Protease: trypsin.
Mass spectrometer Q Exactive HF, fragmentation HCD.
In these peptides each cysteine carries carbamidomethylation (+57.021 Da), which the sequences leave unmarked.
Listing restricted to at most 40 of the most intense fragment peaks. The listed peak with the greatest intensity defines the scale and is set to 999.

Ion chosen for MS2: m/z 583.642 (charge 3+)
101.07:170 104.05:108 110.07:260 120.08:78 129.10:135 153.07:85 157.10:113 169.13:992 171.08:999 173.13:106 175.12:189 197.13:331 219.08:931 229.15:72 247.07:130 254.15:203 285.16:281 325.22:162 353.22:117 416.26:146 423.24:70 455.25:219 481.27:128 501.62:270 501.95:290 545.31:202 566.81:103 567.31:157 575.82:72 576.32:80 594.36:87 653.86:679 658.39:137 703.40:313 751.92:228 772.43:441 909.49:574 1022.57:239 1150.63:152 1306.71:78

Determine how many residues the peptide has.
Residues: 15.

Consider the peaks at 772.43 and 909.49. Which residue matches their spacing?
A residue mass of 137.06, that of histidine (H), matches the observed gap of 137.06.

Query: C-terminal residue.
Arginine, symbol R.

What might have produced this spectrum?
DMPVGVQIHNIELQR
Estimated confidence: 99%

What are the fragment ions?
101.07 = immonium Q; 104.05 = immonium M; 110.07 = immonium H; 129.10 = int. VG-CO; 157.10 = int. VG; 169.13 = int. PV-CO; 175.12 = y1; 197.13 = int. PV; 219.08 = a2; 247.07 = b2; 254.15 = int. PVG; 285.16 = int. GVQ; 353.22 = int. PVGV; 416.26 = y3; 455.25 = y7++; 481.27 = int. PVGVQ; 501.62 = y13+++; 501.95 = y13+++ M+1; 545.31 = y4; 566.81 = y9-H2O++; 567.31 = y9-NH3++; 575.82 = y9++; 576.32 = y9++ M+1; 653.86 = y11++; 658.39 = y5; 703.40 = y12++; 751.92 = y13++; 772.43 = y6; 909.49 = y7; 1022.57 = y8; 1150.63 = y9; 1306.71 = y11